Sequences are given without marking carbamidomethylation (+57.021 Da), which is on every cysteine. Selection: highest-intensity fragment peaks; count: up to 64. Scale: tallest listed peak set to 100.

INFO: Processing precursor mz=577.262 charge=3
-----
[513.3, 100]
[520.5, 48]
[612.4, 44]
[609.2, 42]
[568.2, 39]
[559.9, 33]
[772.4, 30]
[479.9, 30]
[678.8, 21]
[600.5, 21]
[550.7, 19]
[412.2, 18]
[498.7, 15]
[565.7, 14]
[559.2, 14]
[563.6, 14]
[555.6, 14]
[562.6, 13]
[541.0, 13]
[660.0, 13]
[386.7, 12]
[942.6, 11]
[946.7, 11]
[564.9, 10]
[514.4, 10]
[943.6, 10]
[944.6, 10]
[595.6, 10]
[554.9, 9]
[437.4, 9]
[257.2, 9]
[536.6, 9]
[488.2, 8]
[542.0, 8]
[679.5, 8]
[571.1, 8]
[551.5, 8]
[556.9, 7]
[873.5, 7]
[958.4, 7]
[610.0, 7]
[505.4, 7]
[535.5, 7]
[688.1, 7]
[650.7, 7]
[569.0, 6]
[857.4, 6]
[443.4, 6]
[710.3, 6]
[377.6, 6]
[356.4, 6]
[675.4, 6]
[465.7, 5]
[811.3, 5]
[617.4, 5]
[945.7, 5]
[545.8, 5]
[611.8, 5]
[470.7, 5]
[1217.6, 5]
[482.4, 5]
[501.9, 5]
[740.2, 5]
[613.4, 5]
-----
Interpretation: AFHPPCFTCVTCAR[+6.0201] (0.99)
Modified residues: a heavy SILAC label on R14 | Formula: C68[13C]6H110N22O20S3 | Cleavages seen: 7 of 13 | Species: Mus musculus
Fragment annotation:
-----
[513.3, 100] (y(4))
[520.5, 48] (none)
[612.4, 44] (y(5))
[609.2, 42] (b(10)(2+))
[568.2, 39] (none)
[559.9, 33] (b(9)(2+))
[772.4, 30] (y(6))
[479.9, 30] (b(8)(2+))
[678.8, 21] (y(11)-H2O(2+))
[600.5, 21] (b(10)-H2O(2+))
[550.7, 19] (b(9)-H2O(2+))
[412.2, 18] (y(3))
[498.7, 15] (none)
[565.7, 14] (none)
[559.2, 14] (none)
[563.6, 14] (none)
[555.6, 14] (none)
[562.6, 13] (none)
[541.0, 13] (none)
[660.0, 13] (b(11)(2+))
[386.7, 12] (y(6)(2+))
[942.6, 11] (none)
[946.7, 11] (none)
[564.9, 10] (none)
[514.4, 10] (y(4) 13C)
[943.6, 10] (none)
[944.6, 10] (none)
[595.6, 10] (none)
[554.9, 9] (none)
[437.4, 9] (y(7)(2+))
[257.2, 9] (y(4)(2+))
[536.6, 9] (none)
[488.2, 8] (none)
[542.0, 8] (none)
[679.5, 8] (none)
[571.1, 8] (none)
[551.5, 8] (none)
[556.9, 7] (none)
[873.5, 7] (y(7))
[958.4, 7] (b(8))
[610.0, 7] (none)
[505.4, 7] (none)
[535.5, 7] (none)
[688.1, 7] (y(11)(2+))
[650.7, 7] (none)
[569.0, 6] (none)
[857.4, 6] (b(7))
[443.4, 6] (none)
[710.3, 6] (b(6))
[377.6, 6] (none)
[356.4, 6] (none)
[675.4, 6] (none)
[465.7, 5] (none)
[811.3, 5] (none)
[617.4, 5] (none)
[945.7, 5] (none)
[545.8, 5] (none)
[611.8, 5] (none)
[470.7, 5] (none)
[1217.6, 5] (b(10))
[482.4, 5] (none)
[501.9, 5] (y(8)-H2O(2+))
[740.2, 5] (none)
[613.4, 5] (y(5) 13C)
-----

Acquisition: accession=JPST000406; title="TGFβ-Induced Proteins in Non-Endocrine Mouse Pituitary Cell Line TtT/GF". Species sampled: Mus musculus. Recorded for this sample: strain: TtT/GF; material: cultured cells; silac mix: vehicle (light) and TGFβ (heavy); fraction: fraction 24. Proteins were cut into peptides with trypsin. Instrument for these spectra: LTQ Orbitrap. The fragment scans are low resolution (about ±0.5 m/z).